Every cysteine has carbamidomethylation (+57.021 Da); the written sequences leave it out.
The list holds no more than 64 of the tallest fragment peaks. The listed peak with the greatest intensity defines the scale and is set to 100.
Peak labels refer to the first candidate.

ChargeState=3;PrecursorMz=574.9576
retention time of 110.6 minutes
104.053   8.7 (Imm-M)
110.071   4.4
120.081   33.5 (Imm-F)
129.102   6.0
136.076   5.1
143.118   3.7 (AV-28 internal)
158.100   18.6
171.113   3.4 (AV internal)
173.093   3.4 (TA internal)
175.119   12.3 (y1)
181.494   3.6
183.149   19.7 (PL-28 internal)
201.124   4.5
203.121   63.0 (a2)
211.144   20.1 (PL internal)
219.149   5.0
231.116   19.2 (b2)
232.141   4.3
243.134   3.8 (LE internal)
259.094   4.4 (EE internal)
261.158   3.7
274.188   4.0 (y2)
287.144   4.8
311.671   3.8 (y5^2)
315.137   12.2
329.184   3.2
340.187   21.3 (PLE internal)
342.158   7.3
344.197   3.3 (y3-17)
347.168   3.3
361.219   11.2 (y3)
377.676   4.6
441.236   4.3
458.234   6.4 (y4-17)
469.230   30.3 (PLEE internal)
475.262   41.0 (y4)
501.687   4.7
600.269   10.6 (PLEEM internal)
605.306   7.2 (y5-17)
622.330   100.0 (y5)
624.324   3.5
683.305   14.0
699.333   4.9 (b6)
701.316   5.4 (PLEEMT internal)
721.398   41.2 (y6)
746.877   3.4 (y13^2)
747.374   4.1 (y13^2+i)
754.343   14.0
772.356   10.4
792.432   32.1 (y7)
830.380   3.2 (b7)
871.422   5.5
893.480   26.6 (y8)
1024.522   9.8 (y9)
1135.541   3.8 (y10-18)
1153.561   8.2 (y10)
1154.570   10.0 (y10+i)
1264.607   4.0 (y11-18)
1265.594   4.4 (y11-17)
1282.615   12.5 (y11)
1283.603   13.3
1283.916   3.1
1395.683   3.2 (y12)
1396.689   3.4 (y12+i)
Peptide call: MVPLEEMTAVFNSVR 0.99
Modifications: none | Theoretical neutral mass: 1721.8481 Da | Intensity explained: 79% | Cleavages seen: 13 of 14 | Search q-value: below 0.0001

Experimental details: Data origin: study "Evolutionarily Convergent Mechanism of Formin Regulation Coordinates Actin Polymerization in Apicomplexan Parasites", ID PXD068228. The specimen is from Toxoplasma gondii ME49. Recorded for this sample: strain: ME49; extract: in-gel tryptic digest. Protease used: trypsin. MS instrument: Orbitrap Eclipse.